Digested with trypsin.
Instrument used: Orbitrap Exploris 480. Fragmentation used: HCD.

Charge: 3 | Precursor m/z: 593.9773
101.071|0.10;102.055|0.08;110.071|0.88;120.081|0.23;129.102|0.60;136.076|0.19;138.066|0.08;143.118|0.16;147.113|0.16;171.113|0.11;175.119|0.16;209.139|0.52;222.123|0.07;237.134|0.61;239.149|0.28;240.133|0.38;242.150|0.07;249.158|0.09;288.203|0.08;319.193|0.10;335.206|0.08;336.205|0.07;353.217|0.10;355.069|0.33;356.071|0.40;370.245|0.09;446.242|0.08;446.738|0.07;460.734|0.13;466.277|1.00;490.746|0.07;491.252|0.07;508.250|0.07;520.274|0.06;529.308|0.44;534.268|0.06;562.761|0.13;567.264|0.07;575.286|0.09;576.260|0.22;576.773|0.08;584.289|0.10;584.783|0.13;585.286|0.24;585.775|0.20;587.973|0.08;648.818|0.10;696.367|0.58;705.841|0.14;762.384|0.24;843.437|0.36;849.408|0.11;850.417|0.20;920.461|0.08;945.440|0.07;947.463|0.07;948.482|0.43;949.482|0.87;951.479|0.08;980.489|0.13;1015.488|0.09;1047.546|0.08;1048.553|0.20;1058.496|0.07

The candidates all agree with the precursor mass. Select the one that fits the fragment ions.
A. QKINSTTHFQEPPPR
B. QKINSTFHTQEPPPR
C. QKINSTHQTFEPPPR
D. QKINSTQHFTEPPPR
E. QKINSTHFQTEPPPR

Option D. Matched ions (b and y): 6 for A, 6 for B, 7 for C, 10 for D and 7 for E.

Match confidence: 99%
Annotation:
101.071 a1
102.055 E immonium
110.071 H immonium
120.081 b2-H2O++
175.119 y1
239.149 b2-H2O
240.133 b2-NH3
353.217 b3-NH3
370.245 b3
460.734 b8-NH3++
466.277 y4
490.746 y8++
491.252 y8++ isotope
534.268 b9-NH3++
587.973 p-H2O+++
648.818 y11++
696.367 y6
705.841 y12++
762.384 y13++
843.437 y7
920.461 b8-NH3
980.489 y8